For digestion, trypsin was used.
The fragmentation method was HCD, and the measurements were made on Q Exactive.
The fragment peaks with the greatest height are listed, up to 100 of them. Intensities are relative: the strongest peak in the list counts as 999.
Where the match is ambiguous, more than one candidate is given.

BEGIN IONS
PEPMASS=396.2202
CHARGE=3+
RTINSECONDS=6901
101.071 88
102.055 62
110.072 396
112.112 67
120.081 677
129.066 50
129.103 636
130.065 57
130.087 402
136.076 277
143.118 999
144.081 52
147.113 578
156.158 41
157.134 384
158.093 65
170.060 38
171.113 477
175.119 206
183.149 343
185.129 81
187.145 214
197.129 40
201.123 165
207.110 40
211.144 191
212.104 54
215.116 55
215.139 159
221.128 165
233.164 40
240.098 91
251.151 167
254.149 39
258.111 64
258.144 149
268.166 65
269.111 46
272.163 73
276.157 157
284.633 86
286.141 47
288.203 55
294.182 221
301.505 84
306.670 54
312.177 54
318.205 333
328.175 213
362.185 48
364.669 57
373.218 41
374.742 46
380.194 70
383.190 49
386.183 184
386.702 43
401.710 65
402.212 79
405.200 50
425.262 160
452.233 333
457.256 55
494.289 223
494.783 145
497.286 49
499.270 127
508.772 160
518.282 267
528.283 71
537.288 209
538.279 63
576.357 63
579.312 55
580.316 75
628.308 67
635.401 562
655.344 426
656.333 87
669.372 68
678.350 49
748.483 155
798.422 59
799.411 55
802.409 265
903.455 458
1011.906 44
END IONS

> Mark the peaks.
143.12 a2, 120.08 imm(F), 129.10 y1-H2O, 147.11 y1, 171.11 b2, 903.46 y7, 655.34 y5, 130.09 y1-NH3, 110.07 imm(H), 452.23 y7++, 518.28 y4, 802.41 y6, 187.15 internal LT-CO, 328.18 y5++, 537.29 y9++, 386.18 internal TFH, 251.15 internal HL, 508.77 y8++, 215.14 internal LT, 276.16 y2, 258.14 y2-H2O, 499.27 internal LTFH, 272.16 internal GLT, 528.28 y9-H2O++, 380.19 internal HLE, 669.37 b6, 401.71 y6++, 102.06 imm(E), 405.20 y3, 362.19 internal HLE-H2O, 197.13 internal LT-H2O, 254.15 internal GLT-H2O

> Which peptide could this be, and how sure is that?
LGLTFHLEEK
How sure: 99%